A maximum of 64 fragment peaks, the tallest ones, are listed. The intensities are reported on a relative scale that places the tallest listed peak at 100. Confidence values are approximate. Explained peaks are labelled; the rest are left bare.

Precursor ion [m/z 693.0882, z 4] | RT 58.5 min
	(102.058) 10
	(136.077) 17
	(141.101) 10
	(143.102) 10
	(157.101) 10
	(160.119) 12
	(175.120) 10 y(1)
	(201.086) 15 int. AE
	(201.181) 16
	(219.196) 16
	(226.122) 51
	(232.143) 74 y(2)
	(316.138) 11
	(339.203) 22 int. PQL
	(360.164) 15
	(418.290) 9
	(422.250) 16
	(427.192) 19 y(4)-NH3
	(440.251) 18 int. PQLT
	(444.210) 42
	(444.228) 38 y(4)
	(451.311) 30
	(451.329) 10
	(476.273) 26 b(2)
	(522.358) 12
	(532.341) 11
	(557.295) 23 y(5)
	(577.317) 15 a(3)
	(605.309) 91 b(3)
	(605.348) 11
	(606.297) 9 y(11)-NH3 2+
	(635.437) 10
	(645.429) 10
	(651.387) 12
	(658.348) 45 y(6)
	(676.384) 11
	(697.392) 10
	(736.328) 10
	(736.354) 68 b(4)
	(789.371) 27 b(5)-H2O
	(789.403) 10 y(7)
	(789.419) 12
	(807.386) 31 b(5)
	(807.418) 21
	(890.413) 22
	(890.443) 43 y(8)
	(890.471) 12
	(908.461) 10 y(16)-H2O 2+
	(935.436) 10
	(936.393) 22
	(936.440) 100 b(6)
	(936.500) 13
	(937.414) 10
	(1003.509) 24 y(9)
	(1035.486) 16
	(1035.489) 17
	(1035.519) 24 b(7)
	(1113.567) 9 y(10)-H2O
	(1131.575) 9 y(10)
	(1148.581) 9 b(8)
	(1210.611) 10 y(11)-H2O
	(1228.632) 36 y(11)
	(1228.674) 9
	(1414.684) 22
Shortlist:
* [iTRAQ8plex]-GNEMAEVLMDFPQLTMTLPDGR (0.99)
Modifications: an iTRAQ 8-plex tag on the N-terminus
Formula: C112[13C]7H193N30[15N]O38S3
Precursor mass error: -9.1 ppm
Share of listed intensity explained: 59%
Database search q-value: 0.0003
Protein's organism: Arachis hypogaea
Neutral mass: 2768.324 Da
Order taken from the database: G1-N2, M9-F11, P19-D20

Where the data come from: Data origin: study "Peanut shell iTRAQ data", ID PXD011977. Species sampled: Arachis hypogaea. Protease used: trypsin. The experiment used TripleTOF 5600 as its mass spectrometer.